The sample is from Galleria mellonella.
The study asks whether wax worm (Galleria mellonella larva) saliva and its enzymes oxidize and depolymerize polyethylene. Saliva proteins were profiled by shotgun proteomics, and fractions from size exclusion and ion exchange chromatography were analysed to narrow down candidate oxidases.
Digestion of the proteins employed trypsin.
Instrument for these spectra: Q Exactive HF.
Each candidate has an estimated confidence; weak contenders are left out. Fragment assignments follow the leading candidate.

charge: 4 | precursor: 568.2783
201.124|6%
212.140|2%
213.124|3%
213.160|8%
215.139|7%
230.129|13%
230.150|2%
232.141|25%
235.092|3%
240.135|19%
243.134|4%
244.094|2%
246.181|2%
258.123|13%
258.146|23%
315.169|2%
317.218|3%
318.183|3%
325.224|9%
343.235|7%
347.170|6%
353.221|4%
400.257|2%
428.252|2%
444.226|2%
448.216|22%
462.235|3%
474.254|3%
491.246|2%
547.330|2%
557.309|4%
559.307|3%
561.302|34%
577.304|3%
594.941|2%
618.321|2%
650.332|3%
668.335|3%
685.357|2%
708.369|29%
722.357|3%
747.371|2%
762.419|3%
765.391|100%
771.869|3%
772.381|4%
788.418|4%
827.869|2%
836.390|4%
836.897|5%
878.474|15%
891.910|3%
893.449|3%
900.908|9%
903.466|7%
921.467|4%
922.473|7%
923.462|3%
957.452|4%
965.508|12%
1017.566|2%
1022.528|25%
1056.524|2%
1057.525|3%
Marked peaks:
ion	m/z
a2	230.129
y2	246.181
b2	258.123
y3	317.218
y4-H2O	428.252
y5	577.304
y10²⁺	650.332
y6	762.419
y12²⁺	771.869
y13-NH3²⁺	827.869
y13²⁺	836.390
y13²⁺ isotope	836.897
y14-H2O²⁺	891.910
y7	893.449
y14²⁺	900.908
y15²⁺	957.452
y8	1056.524
Proposed peptide: AWVLEENEDKYMK(cam)MEAVK
Confidence: 0.35